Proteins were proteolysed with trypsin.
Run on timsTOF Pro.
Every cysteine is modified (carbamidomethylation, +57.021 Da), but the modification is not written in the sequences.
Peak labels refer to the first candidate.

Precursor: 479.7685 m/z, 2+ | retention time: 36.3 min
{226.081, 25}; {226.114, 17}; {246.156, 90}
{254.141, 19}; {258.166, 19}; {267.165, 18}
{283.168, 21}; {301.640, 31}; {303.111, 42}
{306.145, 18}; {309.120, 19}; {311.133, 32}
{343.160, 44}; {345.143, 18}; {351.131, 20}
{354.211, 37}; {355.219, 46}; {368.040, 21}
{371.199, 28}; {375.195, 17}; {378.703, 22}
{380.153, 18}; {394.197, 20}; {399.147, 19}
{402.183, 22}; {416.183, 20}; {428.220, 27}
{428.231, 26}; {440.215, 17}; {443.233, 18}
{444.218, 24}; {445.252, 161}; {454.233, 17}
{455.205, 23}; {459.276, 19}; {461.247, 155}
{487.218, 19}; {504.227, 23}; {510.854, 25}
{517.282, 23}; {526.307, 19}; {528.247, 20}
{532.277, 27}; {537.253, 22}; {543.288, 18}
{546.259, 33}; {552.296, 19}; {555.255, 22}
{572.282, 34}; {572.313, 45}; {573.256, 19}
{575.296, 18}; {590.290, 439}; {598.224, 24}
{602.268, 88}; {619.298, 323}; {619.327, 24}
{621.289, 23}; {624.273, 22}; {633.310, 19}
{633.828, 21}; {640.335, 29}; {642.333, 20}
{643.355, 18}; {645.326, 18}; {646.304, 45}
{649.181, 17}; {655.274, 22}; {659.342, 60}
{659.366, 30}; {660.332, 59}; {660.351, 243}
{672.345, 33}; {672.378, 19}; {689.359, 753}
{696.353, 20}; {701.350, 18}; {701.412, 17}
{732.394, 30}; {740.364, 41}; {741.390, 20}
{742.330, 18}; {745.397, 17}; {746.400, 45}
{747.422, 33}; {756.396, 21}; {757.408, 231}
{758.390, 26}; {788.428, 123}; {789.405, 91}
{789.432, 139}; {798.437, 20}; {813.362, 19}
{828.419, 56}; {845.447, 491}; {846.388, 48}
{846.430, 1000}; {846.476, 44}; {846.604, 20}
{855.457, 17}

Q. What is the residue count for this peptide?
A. 9 residues.

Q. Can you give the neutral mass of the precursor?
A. 957.522 Da. Working: subtract the proton mass 1.00728 from the m/z, then multiply by 2.

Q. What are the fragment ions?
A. 689.359 -> y6, 845.447 -> y8, 590.290 -> y5, 461.247 -> y4, 788.428 -> y7, 246.156 -> y2, 828.419 -> y8-NH3, 343.160 -> int. VEN, 572.282 -> y5-H2O, 444.218 -> y4-NH3, 696.353 -> b7-NH3, 345.143 -> int. ENT, 443.233 -> y4-H2O

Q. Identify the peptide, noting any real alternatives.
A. IGVVENTAR
Probability correct: 0.99